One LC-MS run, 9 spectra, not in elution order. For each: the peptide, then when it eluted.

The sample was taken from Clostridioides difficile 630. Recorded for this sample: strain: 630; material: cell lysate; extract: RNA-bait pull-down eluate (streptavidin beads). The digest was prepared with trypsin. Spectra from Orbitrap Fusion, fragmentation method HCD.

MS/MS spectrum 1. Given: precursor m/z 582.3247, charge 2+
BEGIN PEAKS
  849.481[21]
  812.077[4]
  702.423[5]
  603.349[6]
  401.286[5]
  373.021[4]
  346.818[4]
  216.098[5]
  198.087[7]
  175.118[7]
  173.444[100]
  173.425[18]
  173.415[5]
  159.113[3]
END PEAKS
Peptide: GASVFVSDLIR - 0.99
Labelled peaks:
BEGIN PEAKS
  849.481[21] y7
  812.077[4] n/a
  702.423[5] y6
  603.349[6] y5
  401.286[5] y3
  373.021[4] n/a
  346.818[4] n/a
  216.098[5] b3
  198.087[7] b3-H2O
  175.118[7] y1
  173.444[100] n/a
  173.425[18] n/a
  173.415[5] n/a
  159.113[3] n/a
END PEAKS
Elution time: 32.9 minutes

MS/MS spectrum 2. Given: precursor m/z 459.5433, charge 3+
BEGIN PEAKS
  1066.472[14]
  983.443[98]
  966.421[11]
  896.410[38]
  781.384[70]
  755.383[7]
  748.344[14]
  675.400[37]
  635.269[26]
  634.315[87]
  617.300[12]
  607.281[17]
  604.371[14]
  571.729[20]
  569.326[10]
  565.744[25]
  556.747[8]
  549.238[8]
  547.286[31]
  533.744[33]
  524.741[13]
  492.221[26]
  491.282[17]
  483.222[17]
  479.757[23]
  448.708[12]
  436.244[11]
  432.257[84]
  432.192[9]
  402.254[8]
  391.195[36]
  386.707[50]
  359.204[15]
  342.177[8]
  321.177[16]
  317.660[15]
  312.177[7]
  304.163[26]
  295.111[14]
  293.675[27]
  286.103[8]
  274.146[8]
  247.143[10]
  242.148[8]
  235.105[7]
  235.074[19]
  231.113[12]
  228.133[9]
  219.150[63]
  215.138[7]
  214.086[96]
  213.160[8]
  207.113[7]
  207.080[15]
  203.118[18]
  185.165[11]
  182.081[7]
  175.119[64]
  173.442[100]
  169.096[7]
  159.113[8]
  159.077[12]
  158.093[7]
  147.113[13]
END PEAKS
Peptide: VFM[+15.9949]SDFSDKER - 0.99
Labelled peaks:
BEGIN PEAKS
  1066.472[14] n/a
  983.443[98] y8
  966.421[11] y8-NH3
  896.410[38] y7
  781.384[70] y6
  755.383[7] n/a
  748.344[14] n/a
  675.400[37] n/a
  635.269[26] n/a
  634.315[87] y5
  617.300[12] y5-NH3
  607.281[17] n/a
  604.371[14] n/a
  571.729[20] n/a
  569.326[10] n/a
  565.744[25] y9++
  556.747[8] y9-H2O++
  549.238[8] n/a
  547.286[31] y4
  533.744[33] y9-CH4SO++
  524.741[13] n/a
  492.221[26] y8++
  491.282[17] n/a
  483.222[17] y8-H2O++
  479.757[23] n/a
  448.708[12] y7++
  436.244[11] n/a
  432.257[84] y3
  432.192[9] n/a
  402.254[8] n/a
  391.195[36] y6++
  386.707[50] n/a
  359.204[15] n/a
  342.177[8] n/a
  321.177[16] n/a
  317.660[15] y5++
  312.177[7] n/a
  304.163[26] y2
  295.111[14] internal FM[+15.9949]
  293.675[27] n/a
  286.103[8] n/a
  274.146[8] y4++
  247.143[10] b2
  242.148[8] n/a
  235.105[7] n/a
  235.074[19] internal M[+15.9949]S
  231.113[12] n/a
  228.133[9] n/a
  219.150[63] a2
  215.138[7] n/a
  214.086[96] n/a
  213.160[8] n/a
  207.113[7] n/a
  207.080[15] internal M[+15.9949]S-CO
  203.118[18] n/a
  185.165[11] n/a
  182.081[7] n/a
  175.119[64] y1
  173.442[100] n/a
  169.096[7] n/a
  159.113[8] n/a
  159.077[12] n/a
  158.093[7] y1-NH3
  147.113[13] n/a
END PEAKS
Elution time: 21.7 minutes

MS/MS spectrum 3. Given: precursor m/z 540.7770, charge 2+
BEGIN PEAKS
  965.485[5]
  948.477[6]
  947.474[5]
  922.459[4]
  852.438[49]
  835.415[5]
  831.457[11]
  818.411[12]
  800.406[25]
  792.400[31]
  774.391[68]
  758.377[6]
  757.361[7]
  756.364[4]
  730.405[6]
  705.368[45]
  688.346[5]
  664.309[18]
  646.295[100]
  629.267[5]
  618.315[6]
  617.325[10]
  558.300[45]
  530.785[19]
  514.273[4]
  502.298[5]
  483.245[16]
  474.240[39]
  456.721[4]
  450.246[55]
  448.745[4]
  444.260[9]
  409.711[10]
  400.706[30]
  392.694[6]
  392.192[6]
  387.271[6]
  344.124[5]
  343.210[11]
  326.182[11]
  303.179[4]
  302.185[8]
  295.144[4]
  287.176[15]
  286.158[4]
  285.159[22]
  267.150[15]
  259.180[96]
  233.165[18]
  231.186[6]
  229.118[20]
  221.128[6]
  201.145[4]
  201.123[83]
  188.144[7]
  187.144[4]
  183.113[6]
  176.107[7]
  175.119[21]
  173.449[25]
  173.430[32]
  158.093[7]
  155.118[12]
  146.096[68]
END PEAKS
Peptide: DIFFNTPAR - 0.99
Labelled peaks:
BEGIN PEAKS
  965.485[5] n/a
  948.477[6] n/a
  947.474[5] n/a
  922.459[4] n/a
  852.438[49] y7
  835.415[5] n/a
  831.457[11] n/a
  818.411[12] n/a
  800.406[25] n/a
  792.400[31] n/a
  774.391[68] n/a
  758.377[6] n/a
  757.361[7] n/a
  756.364[4] n/a
  730.405[6] n/a
  705.368[45] y6
  688.346[5] y6-NH3
  664.309[18] n/a
  646.295[100] n/a
  629.267[5] n/a
  618.315[6] n/a
  617.325[10] n/a
  558.300[45] y5
  530.785[19] n/a
  514.273[4] n/a
  502.298[5] n/a
  483.245[16] n/a
  474.240[39] n/a
  456.721[4] n/a
  450.246[55] n/a
  448.745[4] n/a
  444.260[9] y4
  409.711[10] n/a
  400.706[30] n/a
  392.694[6] n/a
  392.192[6] n/a
  387.271[6] n/a
  344.124[5] n/a
  343.210[11] y3
  326.182[11] y3-NH3
  303.179[4] n/a
  302.185[8] n/a
  295.144[4] n/a
  287.176[15] n/a
  286.158[4] n/a
  285.159[22] n/a
  267.150[15] n/a
  259.180[96] n/a
  233.165[18] n/a
  231.186[6] n/a
  229.118[20] b2
  221.128[6] n/a
  201.145[4] n/a
  201.123[83] a2
  188.144[7] n/a
  187.144[4] n/a
  183.113[6] n/a
  176.107[7] n/a
  175.119[21] y1
  173.449[25] n/a
  173.430[32] n/a
  158.093[7] y1-NH3
  155.118[12] n/a
  146.096[68] n/a
END PEAKS
Elution time: 30.5 minutes

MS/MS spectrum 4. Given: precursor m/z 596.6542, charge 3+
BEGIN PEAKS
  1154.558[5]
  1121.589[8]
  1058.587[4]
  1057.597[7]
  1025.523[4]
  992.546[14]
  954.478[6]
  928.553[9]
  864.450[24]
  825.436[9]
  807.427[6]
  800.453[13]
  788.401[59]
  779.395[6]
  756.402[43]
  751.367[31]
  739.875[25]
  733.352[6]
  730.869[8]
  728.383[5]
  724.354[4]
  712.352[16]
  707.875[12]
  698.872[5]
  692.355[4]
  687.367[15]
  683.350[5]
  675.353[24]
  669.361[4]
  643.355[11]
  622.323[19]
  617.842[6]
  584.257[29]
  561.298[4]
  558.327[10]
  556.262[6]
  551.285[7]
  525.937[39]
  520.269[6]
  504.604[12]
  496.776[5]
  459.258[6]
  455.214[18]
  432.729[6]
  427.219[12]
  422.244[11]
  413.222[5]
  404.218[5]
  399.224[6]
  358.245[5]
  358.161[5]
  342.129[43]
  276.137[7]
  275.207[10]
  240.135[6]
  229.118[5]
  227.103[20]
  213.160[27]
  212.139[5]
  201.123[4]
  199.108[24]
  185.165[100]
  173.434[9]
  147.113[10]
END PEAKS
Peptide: LVPEDLEKIEAEM[+15.9949]KK - 0.99
Labelled peaks:
BEGIN PEAKS
  1154.558[5] n/a
  1121.589[8] y9
  1058.587[4] n/a
  1057.597[7] y9-CH4SO
  1025.523[4] n/a
  992.546[14] y8
  954.478[6] n/a
  928.553[9] y8-CH4SO
  864.450[24] y7
  825.436[9] n/a
  807.427[6] n/a
  800.453[13] y7-CH4SO
  788.401[59] y13++
  779.395[6] y13-H2O++
  756.402[43] y13-CH4SO++
  751.367[31] y6
  739.875[25] y12++
  733.352[6] y6-H2O
  730.869[8] y12-H2O++
  728.383[5] n/a
  724.354[4] n/a
  712.352[16] internal PEDLEK
  707.875[12] y12-CH4SO++
  698.872[5] n/a
  692.355[4] n/a
  687.367[15] y6-CH4SO
  683.350[5] n/a
  675.353[24] y11++
  669.361[4] n/a
  643.355[11] y11-CH4SO++
  622.323[19] y5
  617.842[6] y10++
  584.257[29] internal PEDLE
  561.298[4] y9++
  558.327[10] y5-CH4SO
  556.262[6] n/a
  551.285[7] y4
  525.937[39] y13+++
  520.269[6] n/a
  504.604[12] n/a
  496.776[5] y8++
  459.258[6] n/a
  455.214[18] internal PEDL
  432.729[6] y7++
  427.219[12] n/a
  422.244[11] y3
  413.222[5] n/a
  404.218[5] n/a
  399.224[6] n/a
  358.245[5] y3-CH4SO
  358.161[5] internal EDL
  342.129[43] internal PED
  276.137[7] internal M[+15.9949]K
  275.207[10] y2
  240.135[6] n/a
  229.118[5] internal DL
  227.103[20] internal PE
  213.160[27] b2
  212.139[5] n/a
  201.123[4] internal DL-CO
  199.108[24] internal PE-CO
  185.165[100] a2
  173.434[9] n/a
  147.113[10] y1
END PEAKS
Elution time: 26.2 minutes

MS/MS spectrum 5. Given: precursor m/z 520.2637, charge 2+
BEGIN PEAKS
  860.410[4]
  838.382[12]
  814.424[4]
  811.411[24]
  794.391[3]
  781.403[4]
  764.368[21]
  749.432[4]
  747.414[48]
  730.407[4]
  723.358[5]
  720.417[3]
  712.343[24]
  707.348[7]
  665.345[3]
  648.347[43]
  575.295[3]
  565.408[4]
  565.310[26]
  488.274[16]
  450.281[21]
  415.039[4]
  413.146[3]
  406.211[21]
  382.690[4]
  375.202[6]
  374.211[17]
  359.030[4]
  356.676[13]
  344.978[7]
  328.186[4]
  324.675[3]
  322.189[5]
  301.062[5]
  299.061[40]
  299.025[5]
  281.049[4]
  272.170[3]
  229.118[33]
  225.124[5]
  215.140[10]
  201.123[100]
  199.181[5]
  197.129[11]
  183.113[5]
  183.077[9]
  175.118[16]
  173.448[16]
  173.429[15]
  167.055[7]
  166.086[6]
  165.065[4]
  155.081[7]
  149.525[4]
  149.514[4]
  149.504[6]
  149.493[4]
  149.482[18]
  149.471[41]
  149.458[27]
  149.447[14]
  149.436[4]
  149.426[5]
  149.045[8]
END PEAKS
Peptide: DIVM[+15.9949]DKFR - 0.99
Labelled peaks:
BEGIN PEAKS
  860.410[4] n/a
  838.382[12] n/a
  814.424[4] n/a
  811.411[24] y6
  794.391[3] y6-NH3
  781.403[4] n/a
  764.368[21] n/a
  749.432[4] n/a
  747.414[48] y6-CH4SO
  730.407[4] n/a
  723.358[5] n/a
  720.417[3] n/a
  712.343[24] y5
  707.348[7] n/a
  665.345[3] n/a
  648.347[43] y5-CH4SO
  575.295[3] n/a
  565.408[4] n/a
  565.310[26] y4
  488.274[16] n/a
  450.281[21] y3
  415.039[4] n/a
  413.146[3] n/a
  406.211[21] y6++
  382.690[4] n/a
  375.202[6] n/a
  374.211[17] y6-CH4SO++
  359.030[4] n/a
  356.676[13] y5++
  344.978[7] n/a
  328.186[4] b3
  324.675[3] y5-CH4SO++
  322.189[5] y2
  301.062[5] n/a
  299.061[40] n/a
  299.025[5] n/a
  281.049[4] n/a
  272.170[3] n/a
  229.118[33] b2
  225.124[5] n/a
  215.140[10] n/a
  201.123[100] a2
  199.181[5] n/a
  197.129[11] n/a
  183.113[5] n/a
  183.077[9] n/a
  175.118[16] y1
  173.448[16] n/a
  173.429[15] n/a
  167.055[7] n/a
  166.086[6] n/a
  165.065[4] n/a
  155.081[7] n/a
  149.525[4] n/a
  149.514[4] n/a
  149.504[6] n/a
  149.493[4] n/a
  149.482[18] n/a
  149.471[41] n/a
  149.458[27] n/a
  149.447[14] n/a
  149.436[4] n/a
  149.426[5] n/a
  149.045[8] n/a
END PEAKS
Elution time: 22.6 minutes

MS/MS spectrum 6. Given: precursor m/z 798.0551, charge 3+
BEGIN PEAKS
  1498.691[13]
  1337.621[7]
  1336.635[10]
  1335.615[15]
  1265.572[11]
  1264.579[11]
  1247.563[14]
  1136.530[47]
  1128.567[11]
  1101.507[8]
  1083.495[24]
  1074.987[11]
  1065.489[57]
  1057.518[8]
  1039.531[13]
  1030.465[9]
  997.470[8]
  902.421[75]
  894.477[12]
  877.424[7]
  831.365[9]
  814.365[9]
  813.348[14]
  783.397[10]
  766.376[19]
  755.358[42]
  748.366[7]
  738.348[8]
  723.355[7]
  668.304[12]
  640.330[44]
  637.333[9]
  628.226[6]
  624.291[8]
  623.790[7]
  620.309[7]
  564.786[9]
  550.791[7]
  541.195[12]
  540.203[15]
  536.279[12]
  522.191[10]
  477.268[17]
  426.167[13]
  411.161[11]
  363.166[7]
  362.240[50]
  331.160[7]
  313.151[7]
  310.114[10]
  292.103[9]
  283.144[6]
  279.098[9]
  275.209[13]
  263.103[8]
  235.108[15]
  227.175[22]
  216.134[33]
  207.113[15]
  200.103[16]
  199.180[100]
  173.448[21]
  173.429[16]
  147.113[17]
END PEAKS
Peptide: IIGDHTEKYAQAYFDYDSKK - 0.99
Labelled peaks:
BEGIN PEAKS
  1498.691[13] y12
  1337.621[7] n/a
  1336.635[10] n/a
  1335.615[15] y11
  1265.572[11] y10 isotope
  1264.579[11] y10
  1247.563[14] y10-NH3
  1136.530[47] y9
  1128.567[11] b10
  1101.507[8] n/a
  1083.495[24] y18++
  1074.987[11] y18-NH3++
  1065.489[57] y8
  1057.518[8] b9
  1039.531[13] b9-H2O
  1030.465[9] n/a
  997.470[8] y16++
  902.421[75] y7
  894.477[12] b8
  877.424[7] b8-NH3
  831.365[9] n/a
  814.365[9] n/a
  813.348[14] n/a
  783.397[10] n/a
  766.376[19] b7
  755.358[42] y6
  748.366[7] b7-H2O
  738.348[8] n/a
  723.355[7] n/a
  668.304[12] y11++
  640.330[44] y5
  637.333[9] b6
  628.226[6] n/a
  624.291[8] y10-NH3++
  623.790[7] y10-H2O++
  620.309[7] b11-NH3++
  564.786[9] b10++
  550.791[7] n/a
  541.195[12] internal FDYD
  540.203[15] n/a
  536.279[12] b5
  522.191[10] n/a
  477.268[17] y4
  426.167[13] internal YFD
  411.161[11] internal GDHT
  363.166[7] internal YAQ
  362.240[50] y3
  331.160[7] internal DSK
  313.151[7] internal DSK-H2O
  310.114[10] internal GDH
  292.103[9] n/a
  283.144[6] n/a
  279.098[9] internal DY
  275.209[13] y2
  263.103[8] internal FD
  235.108[15] internal YA
  227.175[22] b2
  216.134[33] internal SK
  207.113[15] internal YA-CO
  200.103[16] internal AQ
  199.180[100] a2
  173.448[21] n/a
  173.429[16] n/a
  147.113[17] y1
END PEAKS
Elution time: 24.9 minutes

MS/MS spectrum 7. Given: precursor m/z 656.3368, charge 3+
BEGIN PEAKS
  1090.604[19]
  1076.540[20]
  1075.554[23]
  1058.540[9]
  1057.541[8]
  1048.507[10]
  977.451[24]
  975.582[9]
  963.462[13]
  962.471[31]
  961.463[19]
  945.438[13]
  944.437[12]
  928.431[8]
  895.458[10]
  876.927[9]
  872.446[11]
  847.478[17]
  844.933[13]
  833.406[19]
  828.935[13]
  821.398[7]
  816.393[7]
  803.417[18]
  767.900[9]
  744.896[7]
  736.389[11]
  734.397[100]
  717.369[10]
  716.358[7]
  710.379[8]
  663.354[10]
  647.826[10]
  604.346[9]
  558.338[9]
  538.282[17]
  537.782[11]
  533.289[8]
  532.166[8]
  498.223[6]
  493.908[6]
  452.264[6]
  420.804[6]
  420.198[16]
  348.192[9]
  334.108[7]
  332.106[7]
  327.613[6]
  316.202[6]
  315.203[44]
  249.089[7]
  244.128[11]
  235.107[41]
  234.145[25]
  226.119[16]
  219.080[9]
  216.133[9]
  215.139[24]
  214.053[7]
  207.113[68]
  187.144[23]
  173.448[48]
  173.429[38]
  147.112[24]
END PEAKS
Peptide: ITM[+15.9949]ADESIDKLPANHPAK - 0.99
Labelled peaks:
BEGIN PEAKS
  1090.604[19] y10
  1076.540[20] n/a
  1075.554[23] n/a
  1058.540[9] n/a
  1057.541[8] n/a
  1048.507[10] n/a
  977.451[24] n/a
  975.582[9] y9
  963.462[13] n/a
  962.471[31] n/a
  961.463[19] n/a
  945.438[13] n/a
  944.437[12] n/a
  928.431[8] b9-CH4SO
  895.458[10] n/a
  876.927[9] y16++
  872.446[11] n/a
  847.478[17] y8
  844.933[13] y16-CH4SO++
  833.406[19] n/a
  828.935[13] n/a
  821.398[7] n/a
  816.393[7] n/a
  803.417[18] y15++
  767.900[9] y14++
  744.896[7] n/a
  736.389[11] n/a
  734.397[100] y7
  717.369[10] y7-NH3
  716.358[7] n/a
  710.379[8] y13++
  663.354[10] n/a
  647.826[10] n/a
  604.346[9] n/a
  558.338[9] n/a
  538.282[17] n/a
  537.782[11] n/a
  533.289[8] n/a
  532.166[8] n/a
  498.223[6] n/a
  493.908[6] n/a
  452.264[6] y4
  420.804[6] n/a
  420.198[16] internal PANH
  348.192[9] n/a
  334.108[7] internal M[+15.9949]AD
  332.106[7] n/a
  327.613[6] n/a
  316.202[6] n/a
  315.203[44] y3
  249.089[7] n/a
  244.128[11] n/a
  235.107[41] n/a
  234.145[25] n/a
  226.119[16] n/a
  219.080[9] n/a
  216.133[9] n/a
  215.139[24] b2
  214.053[7] n/a
  207.113[68] n/a
  187.144[23] a2
  173.448[48] n/a
  173.429[38] n/a
  147.112[24] y1
END PEAKS
Elution time: 21.2 minutes

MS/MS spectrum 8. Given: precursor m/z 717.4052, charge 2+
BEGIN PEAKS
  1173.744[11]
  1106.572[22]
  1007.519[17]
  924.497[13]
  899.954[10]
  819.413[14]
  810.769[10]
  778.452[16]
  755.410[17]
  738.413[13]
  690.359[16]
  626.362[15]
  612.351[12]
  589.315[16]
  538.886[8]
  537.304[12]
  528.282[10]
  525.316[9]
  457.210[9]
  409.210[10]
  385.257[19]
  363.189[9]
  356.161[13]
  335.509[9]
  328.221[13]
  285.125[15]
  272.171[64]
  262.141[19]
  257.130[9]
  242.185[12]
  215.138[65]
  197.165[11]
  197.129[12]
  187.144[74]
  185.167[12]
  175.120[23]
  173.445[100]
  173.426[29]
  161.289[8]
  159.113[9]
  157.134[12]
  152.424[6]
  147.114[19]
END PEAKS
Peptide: TIIVNDGAIKFDK - 0.99
Labelled peaks:
BEGIN PEAKS
  1173.744[11] n/a
  1106.572[22] n/a
  1007.519[17] y9
  924.497[13] n/a
  899.954[10] n/a
  819.413[14] n/a
  810.769[10] n/a
  778.452[16] y7
  755.410[17] n/a
  738.413[13] n/a
  690.359[16] n/a
  626.362[15] n/a
  612.351[12] n/a
  589.315[16] n/a
  538.886[8] n/a
  537.304[12] y4
  528.282[10] n/a
  525.316[9] n/a
  457.210[9] n/a
  409.210[10] y3
  385.257[19] n/a
  363.189[9] n/a
  356.161[13] n/a
  335.509[9] n/a
  328.221[13] b3
  285.125[15] n/a
  272.171[64] n/a
  262.141[19] y2
  257.130[9] n/a
  242.185[12] n/a
  215.138[65] b2
  197.165[11] n/a
  197.129[12] b2-H2O
  187.144[74] a2
  185.167[12] n/a
  175.120[23] n/a
  173.445[100] n/a
  173.426[29] n/a
  161.289[8] n/a
  159.113[9] n/a
  157.134[12] n/a
  152.424[6] n/a
  147.114[19] y1
END PEAKS
Elution time: 27.3 minutes

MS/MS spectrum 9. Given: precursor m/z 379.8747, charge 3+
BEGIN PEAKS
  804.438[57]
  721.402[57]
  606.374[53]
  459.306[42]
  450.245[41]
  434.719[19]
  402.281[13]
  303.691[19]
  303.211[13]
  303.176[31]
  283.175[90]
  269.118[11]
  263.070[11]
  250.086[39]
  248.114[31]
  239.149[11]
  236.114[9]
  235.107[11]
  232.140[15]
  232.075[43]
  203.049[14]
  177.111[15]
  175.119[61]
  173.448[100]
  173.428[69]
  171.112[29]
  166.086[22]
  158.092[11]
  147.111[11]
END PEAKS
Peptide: VAVM[+15.9949]DFGVKR - 0.99
Labelled peaks:
BEGIN PEAKS
  804.438[57] y7-CH4SO
  721.402[57] y6
  606.374[53] y5
  459.306[42] y4
  450.245[41] n/a
  434.719[19] y7++
  402.281[13] y3
  303.691[19] y5++
  303.211[13] y2
  303.176[31] n/a
  283.175[90] n/a
  269.118[11] n/a
  263.070[11] n/a
  250.086[39] n/a
  248.114[31] n/a
  239.149[11] n/a
  236.114[9] n/a
  235.107[11] n/a
  232.140[15] n/a
  232.075[43] n/a
  203.049[14] n/a
  177.111[15] n/a
  175.119[61] y1
  173.448[100] n/a
  173.428[69] n/a
  171.112[29] b2
  166.086[22] n/a
  158.092[11] y1-NH3
  147.111[11] n/a
END PEAKS
Elution time: 22.9 minutes